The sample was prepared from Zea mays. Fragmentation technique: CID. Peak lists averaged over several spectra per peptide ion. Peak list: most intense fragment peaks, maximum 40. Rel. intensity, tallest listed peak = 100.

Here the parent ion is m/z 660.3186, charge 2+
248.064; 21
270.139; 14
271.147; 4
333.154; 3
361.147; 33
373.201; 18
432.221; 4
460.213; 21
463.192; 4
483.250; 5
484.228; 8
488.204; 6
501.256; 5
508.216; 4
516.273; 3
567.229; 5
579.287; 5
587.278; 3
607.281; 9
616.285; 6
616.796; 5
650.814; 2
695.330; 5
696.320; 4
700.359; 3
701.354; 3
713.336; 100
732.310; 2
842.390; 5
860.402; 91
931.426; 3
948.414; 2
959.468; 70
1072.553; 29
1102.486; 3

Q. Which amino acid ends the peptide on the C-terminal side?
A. Lysine [K].

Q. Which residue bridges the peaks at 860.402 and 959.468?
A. The match is valine (V): gap 99.066, residue mass 99.068.

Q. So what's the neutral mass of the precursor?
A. 1318.623 Da, calculated as (m/z − 1.00728) × 2.

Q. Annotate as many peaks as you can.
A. y3 +PEK 373.201, y4 +Q 501.256, y5 +D 616.285, y6 +P 713.336, y7 +F 860.402, y8 +V 959.468, y9 +I 1072.553, y10++ +C[Carbamidomethyl] 616.796, b2 +SC[Carbamidomethyl] 248.064, b3 +I 361.147, b4 +V 460.213, b5 +F 607.281, y4-H2O 483.250, y4-NH3 484.228, y6-H2O 695.330, y6-NH3 696.320, y7-H2O 842.390, a3 333.154, a4 432.221, a5 579.287, internal FPDQ 488.204, internal PDQPE 567.229

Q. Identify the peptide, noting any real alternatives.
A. SC[Carbamidomethyl]IVFPDQPEK
Confidence: 0.99
Next best: none in contention

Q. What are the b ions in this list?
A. b2, b3, b4 and b5.